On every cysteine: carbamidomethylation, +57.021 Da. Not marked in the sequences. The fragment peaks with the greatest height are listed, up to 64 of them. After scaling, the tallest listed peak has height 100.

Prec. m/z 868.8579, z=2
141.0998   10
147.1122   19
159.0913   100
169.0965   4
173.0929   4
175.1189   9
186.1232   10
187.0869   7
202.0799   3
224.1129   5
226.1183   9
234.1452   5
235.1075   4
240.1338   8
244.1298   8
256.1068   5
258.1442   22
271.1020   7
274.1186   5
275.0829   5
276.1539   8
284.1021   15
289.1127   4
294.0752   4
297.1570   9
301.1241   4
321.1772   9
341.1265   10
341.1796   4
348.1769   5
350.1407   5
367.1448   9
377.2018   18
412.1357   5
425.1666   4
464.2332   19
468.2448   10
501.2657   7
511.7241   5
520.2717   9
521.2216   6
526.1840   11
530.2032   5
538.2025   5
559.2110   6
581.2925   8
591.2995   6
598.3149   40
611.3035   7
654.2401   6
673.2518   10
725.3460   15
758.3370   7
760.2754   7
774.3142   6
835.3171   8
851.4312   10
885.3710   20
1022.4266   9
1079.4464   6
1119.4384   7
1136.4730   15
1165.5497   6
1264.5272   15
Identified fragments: [(147.1122, "y1"), (159.0913, "immonium W"), (235.1075, "internal-FS"), (258.1442, "y2-H2O"), (276.1539, "y2"), (341.1265, "b3-H2O"), (377.2018, "y3"), (412.1357, "internal-HCN"), (464.2332, "y4"), (511.7241, "y8^2"), (530.2032, "b5"), (611.3035, "y5"), (725.3460, "y6"), (774.3142, "y14-NH3^2"), (835.3171, "b9-NH3"), (885.3710, "y7"), (1022.4266, "y8"), (1079.4464, "y9"), (1119.4384, "y10-NH3"), (1136.4730, "y10"), (1264.5272, "y12")]
Assignment: GDWNGAGGHCNFSTEK (confidence 0.99)
Elemental formula: C72H101N23O26S | Monoisotopic mass: 1735.7009 Da | Intensity explained: 49% | Backbone bonds with an ion: 12 of 15 | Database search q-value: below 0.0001 | Protein: Glutamine synthetase (g.12758, A0A1B6FKB6) | Protein positions: 276-291 | Precursor neutral mass: 1735.701 Da

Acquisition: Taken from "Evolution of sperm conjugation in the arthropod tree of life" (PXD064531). The sample: organism: Cuerna striata; material: spermatostyles (pooled from several males); extract: SDS-PAGE gel slice, in-gel tryptic digest; fraction: gel slice 3. The sample was digested using trypsin. Instrument for these spectra: Orbitrap Fusion Lumos.